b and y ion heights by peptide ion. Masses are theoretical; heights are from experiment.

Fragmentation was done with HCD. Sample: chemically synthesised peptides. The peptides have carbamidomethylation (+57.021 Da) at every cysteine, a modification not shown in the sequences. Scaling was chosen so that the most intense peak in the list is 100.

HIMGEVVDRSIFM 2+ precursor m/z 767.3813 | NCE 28
1396.696 <10> (y12), 1283.612 <100> (y11), 1237.636 <6> (b11), 1152.572 <30> (y10), 1124.552 <1> (b10)
1095.550 <4> (y9), 966.508 <10> (y8), 881.419 <2> (b8), 867.439 <9> (y7), 768.371 <7> (y6)
766.392 <3> (b7), 698.852 <1> (y12++), 692.856 <25> (b12++), 667.323 <5> (b6), 653.344 <8> (y5)
619.322 <26> (b11++), 568.255 <7> (b5), 562.779 <9> (b10++), 519.263 <1> (b9++), 439.212 <3> (b4)
382.191 <16> (b3), 297.127 <10> (y2), 251.150 <91> (b2), 150.058 <2> (y1)

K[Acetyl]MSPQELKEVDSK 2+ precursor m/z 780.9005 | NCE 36
1259.648 <39> (y11), 1172.616 <71> (y10), 947.504 <17> (y8), 818.462 <15> (y7), 705.378 <36> (y6)
630.328 <15> (y11++), 586.812 <17> (y10++), 577.283 <22> (y5), 448.240 <11> (y4), 389.185 <100> (b3)
349.172 <38> (y3), 302.153 <70> (b2), 234.145 <84> (y2), 147.113 <45> (y1)

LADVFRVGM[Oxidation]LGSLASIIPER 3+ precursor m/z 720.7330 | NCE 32
1375.740 <1> (b13), 1262.656 <12> (b12), 1175.624 <6> (b11), 1118.603 <5> (b10), 1042.589 <12> (y10)
1024.054 <9> (y19++), 1005.519 <12> (b9), 988.535 <27> (y18++), 985.568 <13> (y9), 931.022 <8> (y17++)
898.536 <12> (y8), 881.488 <18> (y16++), 858.483 <5> (b8), 807.953 <4> (y15++), 801.462 <7> (b7)
785.452 <89> (y7), 723.892 <3> (b14++), 714.414 <100> (y6), 702.393 <9> (b6), 688.374 <3> (b13++)
680.369 <1> (y13++), 631.832 <15> (b12++), 627.382 <30> (y5), 588.316 <9> (b11++), 559.805 <4> (b10++)
514.298 <52> (y4), 503.263 <10> (b9++), 401.214 <54> (y3), 399.224 <8> (b4), 300.155 <29> (b3)
185.128 <26> (b2), 175.119 <15> (y1)

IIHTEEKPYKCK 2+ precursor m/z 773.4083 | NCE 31
1319.641 <12> (y10), 1239.673 <5> (b10), 1182.582 <33> (y9), 1111.578 <5> (b9), 1081.535 <15> (y8)
952.492 <11> (y7), 851.462 <9> (b7), 823.449 <8> (y6), 723.367 <9> (b6), 716.866 <17> (y11++)
700.356 <11> (b11++), 695.354 <26> (y5), 660.324 <100> (y10++), 591.795 <5> (y9++), 465.282 <9> (b4)
435.238 <10> (y3), 364.234 <32> (b3), 307.143 <28> (y2)

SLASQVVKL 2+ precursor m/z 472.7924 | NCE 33
857.545 <1> (y8), 744.461 <64> (y7), 673.424 <24> (y6), 586.392 <5> (y5), 586.320 <3> (b6)
487.251 <3> (b5), 458.334 <14> (y4), 359.265 <33> (y3), 337.216 <1> (y6++), 272.160 <16> (b3)
260.197 <81> (y2), 201.123 <100> (b2), 132.102 <5> (y1)